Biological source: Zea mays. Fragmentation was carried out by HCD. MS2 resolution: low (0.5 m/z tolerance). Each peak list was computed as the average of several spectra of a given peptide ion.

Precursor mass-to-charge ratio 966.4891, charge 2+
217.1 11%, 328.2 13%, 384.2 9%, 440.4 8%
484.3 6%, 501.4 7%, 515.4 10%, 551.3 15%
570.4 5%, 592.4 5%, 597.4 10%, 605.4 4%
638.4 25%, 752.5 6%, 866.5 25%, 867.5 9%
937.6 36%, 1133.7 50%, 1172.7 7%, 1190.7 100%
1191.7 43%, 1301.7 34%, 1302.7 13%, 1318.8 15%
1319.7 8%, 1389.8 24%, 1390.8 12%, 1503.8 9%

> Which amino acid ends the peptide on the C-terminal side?
Lysine (K)

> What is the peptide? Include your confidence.
LVDTNAQGPVADISDAFAK (confidence 0.99)

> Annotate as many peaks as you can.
[(551.3, "y5"), (638.4, "y6"), (866.5, "y8"), (937.6, "y9"), (1133.7, "y11"), (1190.7, "y12"), (1318.8, "y13"), (1389.8, "y14"), (1503.8, "y15"), (752.5, "y15++"), (328.2, "b3"), (1172.7, "y12-H2O"), (1301.7, "y13-NH3"), (597.4, "b6-NH3"), (515.4, "a5"), (867.5, "y8 isotope"), (1191.7, "y12 isotope"), (1302.7, "y13-NH3 isotope"), (1319.7, "y13 isotope"), (1390.8, "y14 isotope")]